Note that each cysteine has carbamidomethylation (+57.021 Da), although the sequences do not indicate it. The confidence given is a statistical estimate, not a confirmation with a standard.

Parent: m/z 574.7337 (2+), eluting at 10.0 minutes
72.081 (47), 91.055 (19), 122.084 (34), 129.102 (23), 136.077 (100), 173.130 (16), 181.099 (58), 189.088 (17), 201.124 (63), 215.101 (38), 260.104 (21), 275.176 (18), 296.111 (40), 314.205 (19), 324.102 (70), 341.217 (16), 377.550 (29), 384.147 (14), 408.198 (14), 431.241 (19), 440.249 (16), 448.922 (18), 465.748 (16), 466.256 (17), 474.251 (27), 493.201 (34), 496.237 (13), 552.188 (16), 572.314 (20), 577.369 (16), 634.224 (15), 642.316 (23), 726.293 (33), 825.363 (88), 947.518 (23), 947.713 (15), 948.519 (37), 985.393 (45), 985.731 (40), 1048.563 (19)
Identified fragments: 496.24 y4, 726.29 y6 +DD, 825.36 y7 +V, 985.39 y8 +C, 493.20 y8++, 324.10 b2 +YC, 129.10 y1-H2O, 201.12 y2-NH3, 215.10 internal VD, 260.10 internal CV, 72.08 immonium V, 136.08 immonium Y
Interpretation: YCVDDDYAK (prob. 98%)
Mods: only the fixed ones
Chemical formula: C49H69N11O19S
Theoretical neutral mass: 1147.4492 Da
Explained intensity: 48%
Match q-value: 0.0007
Taxon: Equus caballus
Observed mass: 1147.453 Da

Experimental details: The analysed material came from Equus caballus. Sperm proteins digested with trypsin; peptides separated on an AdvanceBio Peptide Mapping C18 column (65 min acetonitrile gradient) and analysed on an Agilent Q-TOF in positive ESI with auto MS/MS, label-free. Sample details: material: spermatozoa; method: reversed-phase UHPLC, positive ESI, Q-TOF, auto MS/MS, label-free. The proteins had been digested by trypsin. Fragmentation was done with CID.